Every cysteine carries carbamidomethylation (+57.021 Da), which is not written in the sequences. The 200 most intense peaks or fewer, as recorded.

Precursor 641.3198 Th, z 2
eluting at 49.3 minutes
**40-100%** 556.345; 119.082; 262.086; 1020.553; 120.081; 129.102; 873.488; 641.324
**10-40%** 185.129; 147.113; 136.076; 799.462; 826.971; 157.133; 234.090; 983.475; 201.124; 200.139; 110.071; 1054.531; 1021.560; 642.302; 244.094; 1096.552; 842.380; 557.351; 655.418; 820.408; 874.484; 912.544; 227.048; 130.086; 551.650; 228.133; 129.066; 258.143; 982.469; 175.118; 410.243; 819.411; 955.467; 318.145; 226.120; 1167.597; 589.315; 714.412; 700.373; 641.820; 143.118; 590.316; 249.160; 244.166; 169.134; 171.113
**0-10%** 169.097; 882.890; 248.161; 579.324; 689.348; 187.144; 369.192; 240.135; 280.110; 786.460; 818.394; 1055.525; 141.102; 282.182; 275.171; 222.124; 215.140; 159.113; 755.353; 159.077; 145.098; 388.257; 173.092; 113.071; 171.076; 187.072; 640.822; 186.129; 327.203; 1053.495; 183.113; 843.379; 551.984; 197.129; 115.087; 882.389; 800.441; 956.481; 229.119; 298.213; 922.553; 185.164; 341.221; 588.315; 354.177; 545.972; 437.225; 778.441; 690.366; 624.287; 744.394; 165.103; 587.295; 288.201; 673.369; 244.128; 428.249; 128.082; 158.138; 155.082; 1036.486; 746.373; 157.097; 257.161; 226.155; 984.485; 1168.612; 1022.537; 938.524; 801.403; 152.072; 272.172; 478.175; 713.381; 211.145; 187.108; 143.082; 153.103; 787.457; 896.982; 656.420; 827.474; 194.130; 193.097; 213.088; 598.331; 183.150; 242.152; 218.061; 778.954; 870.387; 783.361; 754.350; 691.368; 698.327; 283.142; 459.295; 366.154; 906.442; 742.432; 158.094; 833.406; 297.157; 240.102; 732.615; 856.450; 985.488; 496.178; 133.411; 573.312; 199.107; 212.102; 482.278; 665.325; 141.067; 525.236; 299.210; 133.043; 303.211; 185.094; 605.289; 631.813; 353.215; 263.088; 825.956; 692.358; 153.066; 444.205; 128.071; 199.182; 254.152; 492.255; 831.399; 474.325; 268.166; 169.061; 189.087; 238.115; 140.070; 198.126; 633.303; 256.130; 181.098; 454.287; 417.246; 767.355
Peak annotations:
mz,ion
147.113,y1 +K
275.171,y2 +Q
388.257,y3 +L
459.295,y4 +A
556.345,y5 +P
655.418,y6 +V
786.460,y7 +M
873.488,y8 +S
1020.553,y9 +F
262.086,b2 +TC
129.102,y1-H2O
130.086,y1-NH3
257.161,y2-H2O
258.143,y2-NH3
856.450,y8-NH3
478.175,b4-H2O
234.090,a2
641.324,p++
268.166,int(VPA)
282.182,int(PAL)
410.243,int(PALQ)
120.081,immonium F
133.043,immonium C(cam)
263.088,b2 M+1
557.351,y5 M+1
641.820,p++ M+1
656.420,y6 M+1
787.457,y7 M+1
874.484,y8 M+1
1021.560,y9 M+1
Ranked matches:
1. TCFSMVPALQK (almost certain)
Mods: only the fixed ones
Share of listed intensity explained: 32%
Bonds covered: 9 of 10
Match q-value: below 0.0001
Neutral mass: 1280.625 Da
Residues whose order the peaks leave open: T1-C2
Another precursor seems to contribute: IALYETPTGWK/2 at m/z 639.84, with b2 185.129, b3 298.213, y5 588.315, b5 590.316, b6 691.368

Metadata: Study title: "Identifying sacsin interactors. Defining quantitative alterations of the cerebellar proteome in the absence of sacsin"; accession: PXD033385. Species listed for the study: Homo sapiens and Mus musculus. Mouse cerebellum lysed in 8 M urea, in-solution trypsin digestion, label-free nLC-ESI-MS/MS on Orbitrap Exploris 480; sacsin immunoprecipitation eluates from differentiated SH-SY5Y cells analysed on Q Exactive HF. The enzyme used for digestion was trypsin. Note that fragmentation was by HCD.